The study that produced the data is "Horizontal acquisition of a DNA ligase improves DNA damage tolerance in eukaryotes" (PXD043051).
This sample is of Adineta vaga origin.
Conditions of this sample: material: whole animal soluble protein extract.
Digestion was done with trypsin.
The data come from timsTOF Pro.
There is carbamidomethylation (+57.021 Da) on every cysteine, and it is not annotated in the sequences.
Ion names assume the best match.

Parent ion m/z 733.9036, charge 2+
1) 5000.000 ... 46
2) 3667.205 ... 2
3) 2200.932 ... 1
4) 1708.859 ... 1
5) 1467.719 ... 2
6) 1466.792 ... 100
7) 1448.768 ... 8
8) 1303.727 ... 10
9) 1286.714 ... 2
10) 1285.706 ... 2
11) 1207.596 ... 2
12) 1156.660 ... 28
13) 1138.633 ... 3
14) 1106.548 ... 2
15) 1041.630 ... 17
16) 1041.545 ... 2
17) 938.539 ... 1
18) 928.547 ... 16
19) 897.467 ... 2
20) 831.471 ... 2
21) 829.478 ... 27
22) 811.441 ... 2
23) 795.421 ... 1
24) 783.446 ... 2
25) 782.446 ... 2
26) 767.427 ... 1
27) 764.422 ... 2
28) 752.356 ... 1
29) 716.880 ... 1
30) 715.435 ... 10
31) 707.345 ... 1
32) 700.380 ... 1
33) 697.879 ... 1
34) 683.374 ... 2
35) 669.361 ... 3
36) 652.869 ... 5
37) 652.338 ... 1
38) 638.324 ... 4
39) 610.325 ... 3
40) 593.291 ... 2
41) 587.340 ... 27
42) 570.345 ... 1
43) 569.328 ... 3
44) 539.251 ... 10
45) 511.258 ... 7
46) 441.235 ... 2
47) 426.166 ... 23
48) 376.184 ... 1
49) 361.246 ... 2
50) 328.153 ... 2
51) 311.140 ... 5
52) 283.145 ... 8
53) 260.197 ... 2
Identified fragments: 260.197 (y2+ +LK), 361.246 (y3+ +T), 587.340 (y5+ +PE), 715.435 (y6+ +K), 829.478 (y7+ +N), 928.547 (y8+ +V), 1041.630 (y9+ +L), 1156.660 (y10+ +D), 1303.727 (y11+ +F), 311.140 (b2+ +YF), 426.166 (b3+ +D), 539.251 (b4+ +L), 638.324 (b5+ +V), 752.356 (b6+ +N), 1106.548 (b9+ +KPE), 1207.596 (b10+ +T), 569.328 (y5-H2O+), 1285.706 (y11-H2O+), 652.338 (b11-NH3++), 283.145 (a2+), 511.258 (a4+), 610.325 (a5+), 1466.792 (precursor+), 328.153 (int. PET), 376.184 (int. FDL), 441.235 (int. PETL), 1286.714 (y11-H2O+ isotope)
Sequences that fit:
- YFDLVNKPETLK (confidence 99%)
PTMs: none | Molecular formula: C69H107N15O20 | Calculated monoisotopic mass: 1465.7817 Da | Precursor error: +7.5 ppm | Matched intensity: 77% | Bond coverage: 9 of 11 | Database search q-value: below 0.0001 | Stretches of unproven order: P8-E9, L11-K12